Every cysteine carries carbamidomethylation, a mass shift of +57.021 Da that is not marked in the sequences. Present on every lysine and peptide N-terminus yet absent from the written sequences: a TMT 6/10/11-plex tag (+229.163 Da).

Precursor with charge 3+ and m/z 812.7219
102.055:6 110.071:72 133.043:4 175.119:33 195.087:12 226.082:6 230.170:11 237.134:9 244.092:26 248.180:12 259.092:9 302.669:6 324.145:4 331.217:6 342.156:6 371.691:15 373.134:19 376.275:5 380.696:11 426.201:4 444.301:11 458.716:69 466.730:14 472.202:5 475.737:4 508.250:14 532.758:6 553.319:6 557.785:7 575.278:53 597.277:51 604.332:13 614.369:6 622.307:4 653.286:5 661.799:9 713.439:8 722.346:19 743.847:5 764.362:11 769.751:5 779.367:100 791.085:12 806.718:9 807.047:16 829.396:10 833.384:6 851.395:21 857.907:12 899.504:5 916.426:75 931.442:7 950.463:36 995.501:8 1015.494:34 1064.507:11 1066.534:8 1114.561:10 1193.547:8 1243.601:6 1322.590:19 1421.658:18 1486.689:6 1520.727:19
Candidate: TLCCSVNEEVVHGFPSSER, 99%
Mods: only the fixed ones
Formula: C99[13C]4H163N28[15N]O35S2
Monoisotopic mass: 2435.1412 Da
Bond coverage: 15 of 18
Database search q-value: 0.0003
Source protein: Methionine aminopeptidase (map, A0A6P1ZDX2)
Measured neutral mass: 2435.144 Da
Peaks accounted for: 102.055 (E immonium); 110.071 (H immonium); 133.043 (C(cam) immonium); 175.119 (y1+); 195.087 (HG internal); 226.082 (NE-H2O internal); 230.170 (tag ion); 237.134 (VH internal); 244.092 (NE internal); 259.092 (EE internal); 331.217 (b1+); 342.156 (HGF internal); 373.134 (NEE internal); 444.301 (b2+); 458.716 (y8++); 472.202 (VNEE internal); 508.250 (y9++); 557.785 (y10++); 575.278 (y5+); 604.332 (b3+); 622.307 (y11++); 722.346 (y6+); 743.847 (y13++); 764.362 (b4+); 779.367 (y7+); 806.718 (precursor-H2O+++); 807.047 (precursor-NH3+++); 829.396 (b12++); 833.384 (b5-H2O+); 851.395 (b5+); 857.907 (b13++); 916.426 (y8+); 931.442 (b14++); 950.463 (b6+); 1015.494 (y9+); 1064.507 (b7+); 1114.561 (y10+); 1193.547 (b8+); 1243.601 (y11+); 1322.590 (b9+); 1421.658 (b10+); 1486.689 (y13+); 1520.727 (b11+)

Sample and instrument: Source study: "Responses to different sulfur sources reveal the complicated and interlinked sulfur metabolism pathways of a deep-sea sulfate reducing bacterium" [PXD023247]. organism=Oceanidesulfovibrio marinus. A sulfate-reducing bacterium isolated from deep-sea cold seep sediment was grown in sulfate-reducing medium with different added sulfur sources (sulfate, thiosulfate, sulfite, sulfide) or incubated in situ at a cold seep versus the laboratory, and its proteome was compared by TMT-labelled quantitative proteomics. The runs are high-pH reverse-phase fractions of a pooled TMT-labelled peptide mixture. Recorded for this sample: run type: fraction series; strain: CS1; material: cells. Digest: trypsin. The instrument was Q Exactive Plus, and the fragmentation method was HCD.